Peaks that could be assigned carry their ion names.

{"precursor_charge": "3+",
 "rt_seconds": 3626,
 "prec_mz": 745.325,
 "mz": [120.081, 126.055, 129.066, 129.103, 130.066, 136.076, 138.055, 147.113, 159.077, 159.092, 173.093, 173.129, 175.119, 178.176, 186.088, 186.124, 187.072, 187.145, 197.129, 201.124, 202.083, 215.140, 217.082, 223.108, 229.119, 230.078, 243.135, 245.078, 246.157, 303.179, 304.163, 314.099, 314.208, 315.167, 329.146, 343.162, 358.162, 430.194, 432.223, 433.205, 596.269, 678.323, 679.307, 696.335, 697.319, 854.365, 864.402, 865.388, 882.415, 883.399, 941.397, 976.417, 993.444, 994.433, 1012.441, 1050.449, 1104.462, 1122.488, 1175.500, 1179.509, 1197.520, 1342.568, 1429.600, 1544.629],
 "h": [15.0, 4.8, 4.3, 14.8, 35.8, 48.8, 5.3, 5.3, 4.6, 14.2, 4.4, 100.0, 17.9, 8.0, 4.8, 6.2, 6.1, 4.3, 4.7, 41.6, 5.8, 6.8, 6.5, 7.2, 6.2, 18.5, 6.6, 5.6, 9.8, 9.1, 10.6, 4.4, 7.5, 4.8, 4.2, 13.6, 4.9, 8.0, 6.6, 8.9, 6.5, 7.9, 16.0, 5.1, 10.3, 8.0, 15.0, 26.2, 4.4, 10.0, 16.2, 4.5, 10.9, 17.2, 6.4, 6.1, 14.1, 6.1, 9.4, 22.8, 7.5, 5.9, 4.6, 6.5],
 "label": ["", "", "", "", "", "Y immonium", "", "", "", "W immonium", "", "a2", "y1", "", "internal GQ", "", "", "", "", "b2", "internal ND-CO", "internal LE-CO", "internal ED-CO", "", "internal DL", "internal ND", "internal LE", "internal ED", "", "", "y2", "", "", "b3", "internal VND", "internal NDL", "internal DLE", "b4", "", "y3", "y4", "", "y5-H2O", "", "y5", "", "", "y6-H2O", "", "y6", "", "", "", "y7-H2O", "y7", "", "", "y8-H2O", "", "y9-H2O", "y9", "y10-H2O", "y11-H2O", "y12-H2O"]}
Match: TVNDLEDSYGQQ(+0.98)WTYEQ(+0.98)R
Match confidence: possible
Other contenders: TVNDLEDSYGQ(+0.98)QWTYEQ(+0.98)R, unlikely; TVNDLEDSYGQ(+0.98)Q(+0.98)WTYEQR, unlikely

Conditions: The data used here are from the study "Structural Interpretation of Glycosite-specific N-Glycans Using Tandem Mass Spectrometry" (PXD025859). Sample conditions: organism: Mus musculus; material: brain; treatment: sialidase. The sample was digested using trypsin. Instrument and fragmentation method: Orbitrap Fusion Lumos, HCD.